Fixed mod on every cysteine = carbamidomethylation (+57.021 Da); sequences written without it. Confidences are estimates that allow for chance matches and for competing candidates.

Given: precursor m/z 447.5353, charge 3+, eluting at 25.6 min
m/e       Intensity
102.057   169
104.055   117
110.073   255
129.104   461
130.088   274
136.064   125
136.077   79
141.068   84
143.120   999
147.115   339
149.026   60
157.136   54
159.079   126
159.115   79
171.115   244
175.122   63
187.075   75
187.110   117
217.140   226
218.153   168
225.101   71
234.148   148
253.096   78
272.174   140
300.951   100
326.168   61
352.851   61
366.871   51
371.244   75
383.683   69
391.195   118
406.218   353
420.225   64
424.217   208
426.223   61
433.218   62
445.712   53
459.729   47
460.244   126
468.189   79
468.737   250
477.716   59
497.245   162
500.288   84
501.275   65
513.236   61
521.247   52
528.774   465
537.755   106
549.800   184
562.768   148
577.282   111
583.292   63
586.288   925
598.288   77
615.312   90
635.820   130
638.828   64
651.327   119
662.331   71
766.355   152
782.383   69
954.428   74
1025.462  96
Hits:
  HSNEEEDEVPR (prob. 90%)
Modified residues: none
Formula: C53H81N17O24
Error: +14.9 ppm
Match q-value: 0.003
Protein: Probable DNA-directed RNA polymerase subunit delta (rpoE, A0AAW9JTI0)
Measured neutral mass: 1339.584 Da
Order not shown by the fragments: H1-S2, N3-E4
Annotation: 102.06 = Imm-E, 110.07 = Imm-H, 175.12 = y1, 225.10 = b2, 272.17 = y2, 371.24 = y3, 468.19 = b4, 500.29 = y4, 598.29 = y5-NH3, 615.31 = y5

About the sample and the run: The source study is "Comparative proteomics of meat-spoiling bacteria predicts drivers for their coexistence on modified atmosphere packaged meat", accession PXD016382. Sample details: material: bacterial cells; medium: meat simulation medium; time: exponential growth phase. Proteins were cut into peptides with trypsin. The mass spectrometer used was Q Exactive HF-X, with HCD as the fragmentation method.